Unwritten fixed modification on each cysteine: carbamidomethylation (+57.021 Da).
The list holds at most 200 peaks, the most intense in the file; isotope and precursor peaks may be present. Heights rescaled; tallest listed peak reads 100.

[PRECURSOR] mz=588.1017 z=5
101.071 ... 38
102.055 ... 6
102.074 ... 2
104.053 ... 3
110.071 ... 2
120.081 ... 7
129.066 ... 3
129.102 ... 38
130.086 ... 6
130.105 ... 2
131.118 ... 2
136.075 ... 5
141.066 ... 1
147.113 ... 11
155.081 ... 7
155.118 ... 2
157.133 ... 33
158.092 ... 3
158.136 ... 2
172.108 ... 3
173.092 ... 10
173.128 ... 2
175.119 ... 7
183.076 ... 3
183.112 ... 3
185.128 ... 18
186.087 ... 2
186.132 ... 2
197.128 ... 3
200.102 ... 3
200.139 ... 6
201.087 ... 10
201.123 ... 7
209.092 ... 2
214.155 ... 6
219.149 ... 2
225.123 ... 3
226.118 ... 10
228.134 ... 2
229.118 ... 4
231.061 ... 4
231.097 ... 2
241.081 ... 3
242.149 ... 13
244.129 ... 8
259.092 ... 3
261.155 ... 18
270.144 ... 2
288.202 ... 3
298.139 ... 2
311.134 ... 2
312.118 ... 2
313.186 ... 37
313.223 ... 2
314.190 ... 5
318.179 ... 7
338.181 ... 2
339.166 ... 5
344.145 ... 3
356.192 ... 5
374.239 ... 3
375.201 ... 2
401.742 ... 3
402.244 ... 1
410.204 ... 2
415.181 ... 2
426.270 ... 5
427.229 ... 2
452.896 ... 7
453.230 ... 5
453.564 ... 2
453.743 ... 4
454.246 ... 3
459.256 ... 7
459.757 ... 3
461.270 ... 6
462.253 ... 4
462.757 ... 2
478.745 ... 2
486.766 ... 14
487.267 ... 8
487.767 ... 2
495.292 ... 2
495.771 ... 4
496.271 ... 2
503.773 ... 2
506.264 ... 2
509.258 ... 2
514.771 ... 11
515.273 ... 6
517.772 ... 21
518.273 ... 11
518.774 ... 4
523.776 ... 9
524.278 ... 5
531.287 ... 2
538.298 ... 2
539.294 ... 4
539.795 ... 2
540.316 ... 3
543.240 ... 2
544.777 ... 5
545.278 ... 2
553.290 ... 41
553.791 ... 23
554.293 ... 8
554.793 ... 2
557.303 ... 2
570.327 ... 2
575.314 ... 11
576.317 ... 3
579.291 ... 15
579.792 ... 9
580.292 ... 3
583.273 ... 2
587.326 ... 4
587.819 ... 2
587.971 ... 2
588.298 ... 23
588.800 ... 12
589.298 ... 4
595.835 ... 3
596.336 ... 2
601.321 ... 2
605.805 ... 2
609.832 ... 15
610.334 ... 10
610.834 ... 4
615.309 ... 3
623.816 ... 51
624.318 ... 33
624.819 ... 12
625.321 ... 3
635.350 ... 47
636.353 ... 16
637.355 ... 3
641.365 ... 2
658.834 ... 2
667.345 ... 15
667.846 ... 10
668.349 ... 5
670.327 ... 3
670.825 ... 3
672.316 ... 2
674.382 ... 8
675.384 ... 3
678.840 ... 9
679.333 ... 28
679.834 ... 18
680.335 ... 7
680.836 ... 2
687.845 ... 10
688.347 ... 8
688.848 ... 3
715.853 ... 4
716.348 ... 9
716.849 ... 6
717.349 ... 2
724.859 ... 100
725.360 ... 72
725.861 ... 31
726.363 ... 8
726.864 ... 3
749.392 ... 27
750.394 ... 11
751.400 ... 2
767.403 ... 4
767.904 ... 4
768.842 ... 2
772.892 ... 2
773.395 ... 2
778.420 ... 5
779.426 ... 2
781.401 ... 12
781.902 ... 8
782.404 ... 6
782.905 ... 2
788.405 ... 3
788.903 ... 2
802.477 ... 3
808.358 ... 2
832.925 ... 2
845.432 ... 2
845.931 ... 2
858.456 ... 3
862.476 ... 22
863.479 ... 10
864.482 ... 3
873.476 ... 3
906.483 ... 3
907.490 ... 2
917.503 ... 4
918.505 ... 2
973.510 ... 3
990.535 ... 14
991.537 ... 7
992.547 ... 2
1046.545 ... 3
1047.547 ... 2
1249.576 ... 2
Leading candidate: KALQEAHQQALDDLQAEEDKVNSLNK via the M+1 peak
Estimated probability: 90%
Other possibilities: nothing close
Molecular formula: C123H203N37O46
Intensity explained: 72%
Residues whose order the peaks leave open: K1-A2, Q4-E5, A16-E17
Annotated peaks:
101.071  imm(Q)
102.055  imm(E)
102.074  imm(Q) 13C
110.071  imm(H)
129.102  y1-H2O
130.086  y1-NH3
130.105  y1-H2O 13C
147.113  y1
157.133  AL-CO internal
158.136  AL-CO internal 13C
172.108  QA-CO internal
173.092  EA-CO internal
173.128  SL-CO internal
183.076  EA-H2O internal
183.112  b2-NH3
185.128  AL internal
186.132  AL internal 13C
200.102  QA internal
200.139  b2
201.087  EA internal
201.123  SL internal
214.155  LQ-CO internal
228.134  LN internal
229.118  LD internal
231.061  DD internal
231.097  EE-CO internal
241.081  EE-H2O internal
242.149  LQ internal
244.129  y2-NH3
259.092  EE internal
261.155  y2
313.186  ALQ internal
313.223  b3
314.190  ALQ internal 13C
344.145  LDD internal
374.239  y3
401.742  y7++
402.244  y7++ 13C
415.181  ALDD internal
453.743  b8++
454.246  b8++ 13C
459.256  y8++
459.757  y8++ 13C
461.270  y4
509.258  b9-NH3++
514.771  y9-H2O++
515.273  y9-H2O++ 13C
517.772  b9++
518.273  b9++ 13C
518.774  b9++ 13C2
523.776  y9++
524.278  y9++ 13C
544.777  b10-NH3++
545.278  b10-NH3++ 13C
553.290  b10++
553.791  b10++ 13C
554.293  b10++ 13C2
554.793  b10++ 13C3
557.303  y5-H2O
570.327  b5
575.314  y5
576.317  y5 13C
579.291  y10-H2O++
579.792  y10-H2O++ 13C
580.292  y10-H2O++ 13C2
601.321  b11-NH3++
609.832  b11++
610.334  b11++ 13C
610.834  b11++ 13C2
615.309  y11-NH3++
623.816  y11++
624.318  y11++ 13C
624.819  y11++ 13C2
625.321  y11++ 13C3
641.365  b6
658.834  b12-NH3++
667.345  b12++
667.846  b12++ 13C
668.349  b12++ 13C2
674.382  y6
675.384  y6 13C
678.840  y12-H2O++
679.333  y12-NH3++
679.834  y12-NH3++ 13C
680.335  y12-NH3++ 13C2
680.836  y12-NH3++ 13C3
687.845  y12++
688.347  y12++ 13C
688.848  y12++ 13C2
715.853  b13-H2O++
716.348  b13-NH3++
716.849  b13-NH3++ 13C
717.349  b13-NH3++ 13C2
724.859  b13++
725.360  b13++ 13C
725.861  b13++ 13C2
726.363  b13++ 13C3
772.892  b14-NH3++
773.395  b14-NH3++ 13C
778.420  b7
779.426  b7 13C
781.401  b14++
781.902  b14++ 13C
782.404  b14++ 13C2
782.905  b14++ 13C3
802.477  y7
845.432  b15++
845.931  b15++ 13C
906.483  b8
907.490  b8 13C
917.503  y8
918.505  y8 13C
1046.545  y9
1047.547  y9 13C

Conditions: The sample originates from Homo sapiens. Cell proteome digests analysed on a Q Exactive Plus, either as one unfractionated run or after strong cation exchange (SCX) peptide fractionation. Sample details: method: strong cation exchange fractionation; extract: strong cation exchange peptide fraction; fraction: SCX fraction 5. Enzyme used for proteolysis: trypsin. The peptide ions were fragmented by HCD.